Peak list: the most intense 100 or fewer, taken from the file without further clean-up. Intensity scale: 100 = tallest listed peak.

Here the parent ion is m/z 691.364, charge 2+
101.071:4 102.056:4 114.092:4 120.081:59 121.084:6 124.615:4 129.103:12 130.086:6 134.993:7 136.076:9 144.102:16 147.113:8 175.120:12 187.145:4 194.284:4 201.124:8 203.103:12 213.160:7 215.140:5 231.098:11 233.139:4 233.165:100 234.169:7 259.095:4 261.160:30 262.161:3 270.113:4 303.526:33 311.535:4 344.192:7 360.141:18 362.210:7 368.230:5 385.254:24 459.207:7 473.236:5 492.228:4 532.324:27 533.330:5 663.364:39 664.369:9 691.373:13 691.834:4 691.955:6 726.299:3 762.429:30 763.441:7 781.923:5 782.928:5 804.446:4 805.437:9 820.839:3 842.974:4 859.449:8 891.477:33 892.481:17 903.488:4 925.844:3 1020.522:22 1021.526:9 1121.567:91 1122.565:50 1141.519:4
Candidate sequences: {"FITEEVMFPLR": "99%"}
Calculated mass: 1380.7112 Da | Share of listed intensity explained: 75% | Backbone bonds with an ion: 8 of 10 | Measured neutral mass: 1380.713 Da | Residues the ladder does not order: F1-I2, P9-L10
Peak annotations: a2 = 233.165, y9 = 1121.567, F immonium = 120.081, y9 13C = 1122.565, y5 = 663.364, y7 = 891.477, b2 = 261.160, y6 = 762.429, y4 = 532.324, y3 = 385.254, y8 = 1020.522, internal-TEE = 360.141, y7 13C = 892.481, internal-TE-CO = 203.103, y1 = 175.120, internal-TE = 231.098, y5 13C = 664.369, y8 13C = 1021.526, a2 13C = 234.169, b3 = 362.210, b3-H2O = 344.192, internal-TEEV = 459.207, F immonium 13C = 121.084, y4 13C = 533.330, b4-H2O = 473.236, y3-NH3 = 368.230, internal-IT = 215.140, internal-IT-CO = 187.145, E immonium = 102.056, internal-EE = 259.095, b2 13C = 262.161

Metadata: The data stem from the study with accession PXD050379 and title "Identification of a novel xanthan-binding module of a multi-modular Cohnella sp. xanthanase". Organism of origin: Cohnella sp. Protease used: trypsin. The peptide ions were fragmented by HCD; the mass spectrometer was Q Exactive HF.